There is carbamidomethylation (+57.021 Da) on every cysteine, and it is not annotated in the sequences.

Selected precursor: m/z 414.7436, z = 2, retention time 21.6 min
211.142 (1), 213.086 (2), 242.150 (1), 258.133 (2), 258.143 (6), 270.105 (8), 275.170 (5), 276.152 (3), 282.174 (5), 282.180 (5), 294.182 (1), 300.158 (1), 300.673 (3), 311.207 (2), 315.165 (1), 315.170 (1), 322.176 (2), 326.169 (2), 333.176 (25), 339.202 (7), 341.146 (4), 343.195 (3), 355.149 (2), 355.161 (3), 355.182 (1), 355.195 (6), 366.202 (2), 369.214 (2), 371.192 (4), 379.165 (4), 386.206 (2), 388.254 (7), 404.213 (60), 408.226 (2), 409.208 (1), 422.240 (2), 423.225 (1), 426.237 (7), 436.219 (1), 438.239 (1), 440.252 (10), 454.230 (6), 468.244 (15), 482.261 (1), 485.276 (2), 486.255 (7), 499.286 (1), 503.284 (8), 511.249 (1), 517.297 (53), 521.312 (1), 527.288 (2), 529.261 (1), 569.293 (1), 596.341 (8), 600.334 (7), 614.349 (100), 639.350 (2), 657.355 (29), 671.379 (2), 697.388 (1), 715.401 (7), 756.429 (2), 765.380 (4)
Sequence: LTPLAGEK
Probability correct: 99%
PTMs: none; Elemental formula: C37H65N9O12; Precursor error: -3.2 ppm; Intensity explained: 64%; From protein: Conserved hypothetical membrane protein (CCNA_01724, A0A0H3C8N5); Neutral mass: 827.473 Da; Stretches of unproven order: E7-K8
Labelled peaks:
int PL: 211.142
int LAG: 242.150
y2-H2O: 258.143
y2: 276.152
int PLA: 282.180
b3-H2O: 294.182
y3-H2O: 315.165
y3: 333.176
int PLAG: 339.202
int LAGE: 371.192
y4-H2O: 386.206
y4: 404.213
int PLAGE: 468.244
y5-H2O: 499.286
y5: 517.297
y6-H2O: 596.341
y6: 614.349
y7-H2O: 697.388
y7: 715.401
Further peaks fit a co-eluting peptide: AVGPDLAGK (2+, m/z 414.23): y3 275.170, y4 388.254, y5 503.284, y6 600.334, y7 657.355

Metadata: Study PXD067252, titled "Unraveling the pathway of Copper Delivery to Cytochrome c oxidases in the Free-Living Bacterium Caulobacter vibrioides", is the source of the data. The material is from Caulobacter vibrioides NA1000. Sample details: strain: NA1000; material: whole cells. The digest was prepared with trypsin. Acquisition instrument: timsTOF Pro.